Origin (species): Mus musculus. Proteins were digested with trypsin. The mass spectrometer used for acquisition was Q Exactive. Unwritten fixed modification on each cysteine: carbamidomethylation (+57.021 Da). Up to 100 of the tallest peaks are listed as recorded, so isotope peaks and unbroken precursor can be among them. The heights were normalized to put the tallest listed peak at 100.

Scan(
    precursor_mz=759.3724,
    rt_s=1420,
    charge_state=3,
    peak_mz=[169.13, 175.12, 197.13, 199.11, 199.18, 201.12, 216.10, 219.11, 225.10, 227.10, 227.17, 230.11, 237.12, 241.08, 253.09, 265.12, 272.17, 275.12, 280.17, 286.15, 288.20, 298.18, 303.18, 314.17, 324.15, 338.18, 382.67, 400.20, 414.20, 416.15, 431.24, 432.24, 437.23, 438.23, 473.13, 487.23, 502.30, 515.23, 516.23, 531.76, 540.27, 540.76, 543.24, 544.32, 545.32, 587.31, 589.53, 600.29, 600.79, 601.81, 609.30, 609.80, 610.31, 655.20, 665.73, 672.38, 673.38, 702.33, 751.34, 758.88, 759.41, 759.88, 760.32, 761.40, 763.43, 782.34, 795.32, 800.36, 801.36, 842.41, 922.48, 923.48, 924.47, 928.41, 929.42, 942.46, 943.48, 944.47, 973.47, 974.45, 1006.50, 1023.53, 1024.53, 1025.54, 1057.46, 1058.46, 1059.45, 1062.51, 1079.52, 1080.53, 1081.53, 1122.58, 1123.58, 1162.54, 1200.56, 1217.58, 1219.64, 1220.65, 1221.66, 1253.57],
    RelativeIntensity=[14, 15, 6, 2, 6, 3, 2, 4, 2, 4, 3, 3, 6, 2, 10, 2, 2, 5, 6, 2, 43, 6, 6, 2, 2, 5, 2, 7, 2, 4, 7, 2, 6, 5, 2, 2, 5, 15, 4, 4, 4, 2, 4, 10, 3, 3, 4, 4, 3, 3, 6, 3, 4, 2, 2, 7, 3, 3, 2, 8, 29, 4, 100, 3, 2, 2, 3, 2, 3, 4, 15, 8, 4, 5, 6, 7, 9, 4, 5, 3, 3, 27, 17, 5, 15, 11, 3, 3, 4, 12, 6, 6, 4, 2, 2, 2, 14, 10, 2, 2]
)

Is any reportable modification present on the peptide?
No reportable modification.

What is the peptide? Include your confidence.
VYHDPSTQEPVTYSQLQQR [very strong, 99%]

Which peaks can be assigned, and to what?
y1+ 175.12
y2+ 303.18
y3+ 431.24
y4+ 544.32
y5+ 672.38
y7+ 922.48
y8+ 1023.53
y9+ 1122.58
y10+ 1219.64
b3+ 400.20
b4+ 515.23
b7+ 800.36
b8+ 928.41
b9+ 1057.46
b11+ 1253.57
y2-NH3+ 286.15
y8-NH3+ 1006.50
y10-NH3++ 601.81
b7-H2O+ 782.34
a4+ 487.23
PVT-H2O internal 280.17
PVT internal 298.18
PSTQ internal 414.20
y3+ isotope 432.24
b4+ isotope 516.23
y7+ isotope 923.48
y8+ isotope 1024.53
b9+ isotope 1058.46
b9+ 2nd isotope 1059.45
y9+ isotope 1123.58
y10+ isotope 1220.65
y10+ 2nd isotope 1221.66

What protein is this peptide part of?
Plectin (Plec, Q9QXS1), residues 3324 to 3342.